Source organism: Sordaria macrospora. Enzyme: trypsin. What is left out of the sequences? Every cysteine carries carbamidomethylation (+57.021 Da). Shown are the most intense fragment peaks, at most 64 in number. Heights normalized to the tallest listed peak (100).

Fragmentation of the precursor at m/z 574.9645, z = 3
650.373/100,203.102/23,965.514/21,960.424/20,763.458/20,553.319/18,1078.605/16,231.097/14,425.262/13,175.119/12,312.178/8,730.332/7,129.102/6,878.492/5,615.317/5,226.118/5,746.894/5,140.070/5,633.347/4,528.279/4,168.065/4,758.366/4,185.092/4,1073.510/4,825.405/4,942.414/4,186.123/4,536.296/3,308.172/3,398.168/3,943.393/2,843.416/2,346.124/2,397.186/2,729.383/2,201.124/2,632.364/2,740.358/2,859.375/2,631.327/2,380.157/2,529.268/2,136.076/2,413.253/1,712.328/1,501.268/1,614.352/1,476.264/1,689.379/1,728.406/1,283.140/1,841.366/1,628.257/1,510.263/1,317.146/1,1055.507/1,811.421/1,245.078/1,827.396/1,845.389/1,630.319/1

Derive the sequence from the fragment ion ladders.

The precursor at m/z 574.9645 with charge 3+ has a neutral mass of 1721.872 Da.

y ladder from the C-terminus, baseline water + proton = 19.018:
y1 175.119: +156.101 = R
y2 312.178: +137.059 = H
y3 425.262: +113.084 = L/I
y4 553.319: +128.057 = Q
y5 650.373: +97.054 = P
y6 763.458: +113.085 = L/I
y7 878.492: +115.034 = D
y8 965.514: +87.022 = S
y9 1078.605: +113.091 = L/I
Step from the last y ion to MH+: 644.27 = an unassigned stretch

b fragments, read from the N-terminus, starting with one proton (1.007):
b2 231.097: +230.090 = a gap, perhaps E + T, or M + V
b3 346.124: +115.027 = D
b 758.366: +412.242 = an unassigned stretch
b 845.389: +87.023 = S
b 960.424: +115.035 = D
b 1073.510: +113.086 = L/I

The complement of y 1078.605 lies 299.16 from b 346.124: a gap, perhaps L/I + W

Reading, N- to C-terminus: [gap 230.090]D[gap 299.16]LSDLPQLHR (unresolved stretches are given as masses). Read L as L or I.

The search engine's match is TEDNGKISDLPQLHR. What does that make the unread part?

230.090: TE, 230.090 by calculation
299.16: NGK, 299.159 by calculation
Total: 1721.870 Da calculated, 1721.872 Da from the precursor.

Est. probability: 0.99
Ions assigned: 175.119 is y1, 186.123 is int(GK), 201.124 is int(IS), 203.102 is a2, 226.118 is int(PQ), 231.097 is b2, 245.078 is int(ED), 312.178 is y2, 346.124 is b3, 413.253 is int(NGKI), 425.262 is y3, 476.264 is int(PQLH), 536.296 is y4-NH3, 553.319 is y4, 628.257 is b6-NH3, 632.364 is y11 2+, 633.347 is y5-NH3, 650.373 is y5, 689.379 is y12 2+, 740.358 is b7-H2O, 746.894 is y13 2+, 758.366 is b7, 763.458 is y6, 811.421 is y14 2+, 827.396 is b8-H2O, 845.389 is b8, 878.492 is y7, 942.414 is b9-H2O, 943.393 is b9-NH3, 960.424 is b9, 965.514 is y8, 1055.507 is b10-H2O, 1073.510 is b10, 1078.605 is y9